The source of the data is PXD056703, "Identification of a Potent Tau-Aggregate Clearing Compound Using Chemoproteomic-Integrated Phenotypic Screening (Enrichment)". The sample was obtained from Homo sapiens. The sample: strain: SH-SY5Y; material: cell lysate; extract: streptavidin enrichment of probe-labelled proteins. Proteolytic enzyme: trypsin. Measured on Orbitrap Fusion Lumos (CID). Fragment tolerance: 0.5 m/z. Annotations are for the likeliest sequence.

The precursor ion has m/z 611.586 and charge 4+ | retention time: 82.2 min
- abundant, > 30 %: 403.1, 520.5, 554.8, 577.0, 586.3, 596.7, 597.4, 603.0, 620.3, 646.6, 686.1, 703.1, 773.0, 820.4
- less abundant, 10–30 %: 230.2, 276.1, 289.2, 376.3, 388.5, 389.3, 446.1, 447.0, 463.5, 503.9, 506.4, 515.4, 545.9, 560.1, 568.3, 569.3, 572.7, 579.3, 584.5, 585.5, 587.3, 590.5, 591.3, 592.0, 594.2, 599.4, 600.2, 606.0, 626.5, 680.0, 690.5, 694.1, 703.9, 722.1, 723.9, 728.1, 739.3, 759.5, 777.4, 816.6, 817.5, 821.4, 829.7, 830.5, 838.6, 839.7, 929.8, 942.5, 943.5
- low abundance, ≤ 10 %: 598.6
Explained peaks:
mz,ion
376.3,y1 +K(tmt)
596.7,y8²⁺
646.6,y9²⁺ +V
703.1,y10²⁺ +L
759.5,y11²⁺ +L
816.6,y12²⁺ +N
929.8,y14²⁺ +PE
620.3,y14³⁺
586.3,b3 +DIK(tmt)
577.0,b8²⁺
626.5,b9²⁺ +V
520.5,y3 or b7²⁺
587.3,b3+i
Proposed peptides:
- DIK(tmt)PENLLVYEHQDGSK(tmt) [0.99]
Chemical formula: C103[13C]8H177N25[15N]2O34 | Calculated mass: 2442.3160 Da